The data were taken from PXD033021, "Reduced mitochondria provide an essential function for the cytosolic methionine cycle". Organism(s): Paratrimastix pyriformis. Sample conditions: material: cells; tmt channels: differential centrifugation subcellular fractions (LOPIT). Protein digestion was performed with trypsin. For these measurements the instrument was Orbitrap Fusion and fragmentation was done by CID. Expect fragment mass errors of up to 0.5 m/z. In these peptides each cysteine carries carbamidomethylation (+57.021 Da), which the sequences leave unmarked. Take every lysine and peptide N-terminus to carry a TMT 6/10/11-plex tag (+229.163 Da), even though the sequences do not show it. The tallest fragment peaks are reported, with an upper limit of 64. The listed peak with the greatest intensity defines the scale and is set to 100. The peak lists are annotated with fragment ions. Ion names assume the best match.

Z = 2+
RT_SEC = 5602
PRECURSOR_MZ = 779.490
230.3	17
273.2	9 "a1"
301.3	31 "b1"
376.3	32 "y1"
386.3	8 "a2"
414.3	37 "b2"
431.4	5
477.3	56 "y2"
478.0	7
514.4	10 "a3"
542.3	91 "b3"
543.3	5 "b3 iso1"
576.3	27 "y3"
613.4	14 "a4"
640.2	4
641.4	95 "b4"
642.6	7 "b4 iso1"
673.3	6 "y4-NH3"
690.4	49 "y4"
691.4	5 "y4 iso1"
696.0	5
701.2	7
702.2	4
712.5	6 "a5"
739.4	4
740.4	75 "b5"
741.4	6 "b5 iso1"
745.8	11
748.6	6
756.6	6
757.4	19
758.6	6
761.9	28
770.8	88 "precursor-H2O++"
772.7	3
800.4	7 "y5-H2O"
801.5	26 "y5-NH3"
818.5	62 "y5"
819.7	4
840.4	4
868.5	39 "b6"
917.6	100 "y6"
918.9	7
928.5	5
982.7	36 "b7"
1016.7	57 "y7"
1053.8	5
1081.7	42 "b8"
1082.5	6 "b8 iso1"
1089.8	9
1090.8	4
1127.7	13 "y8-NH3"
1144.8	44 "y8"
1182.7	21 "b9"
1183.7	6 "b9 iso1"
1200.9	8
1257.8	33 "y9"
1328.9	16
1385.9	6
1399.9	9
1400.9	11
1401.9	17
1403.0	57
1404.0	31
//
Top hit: ALQVVQNVTK
How sure: 0.99
PTMs: only the fixed ones; Intensity explained: 78%; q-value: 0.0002; Protein match: Histidine ammonia-lyase (PAPYR_117, A0ABQ8UWS1); Order taken from the database: none